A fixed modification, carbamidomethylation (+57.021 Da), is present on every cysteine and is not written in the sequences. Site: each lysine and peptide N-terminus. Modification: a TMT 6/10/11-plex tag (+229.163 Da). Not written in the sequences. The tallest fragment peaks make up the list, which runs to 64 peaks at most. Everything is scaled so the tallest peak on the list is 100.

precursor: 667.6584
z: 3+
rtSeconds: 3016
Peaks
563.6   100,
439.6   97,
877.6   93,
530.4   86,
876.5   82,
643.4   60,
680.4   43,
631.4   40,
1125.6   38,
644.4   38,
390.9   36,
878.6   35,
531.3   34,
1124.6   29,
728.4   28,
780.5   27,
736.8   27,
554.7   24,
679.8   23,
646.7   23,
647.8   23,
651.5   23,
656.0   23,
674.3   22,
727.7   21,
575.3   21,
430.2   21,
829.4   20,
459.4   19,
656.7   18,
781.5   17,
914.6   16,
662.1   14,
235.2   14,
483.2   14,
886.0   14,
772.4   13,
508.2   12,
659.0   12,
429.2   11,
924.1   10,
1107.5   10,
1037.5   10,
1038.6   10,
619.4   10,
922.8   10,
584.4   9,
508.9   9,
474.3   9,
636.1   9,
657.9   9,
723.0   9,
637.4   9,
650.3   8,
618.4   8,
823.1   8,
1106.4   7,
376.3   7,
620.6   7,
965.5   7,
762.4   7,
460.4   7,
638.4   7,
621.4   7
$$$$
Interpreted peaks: none
Possible sequences: unknown
Measured neutral mass: 1999.953 Da

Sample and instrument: Material from Homo sapiens was analysed. The protease used was trypsin. The measurements used Orbitrap Fusion Lumos as the mass spectrometer and CID for fragmentation. Fragment m/z values are accurate only to about 0.5.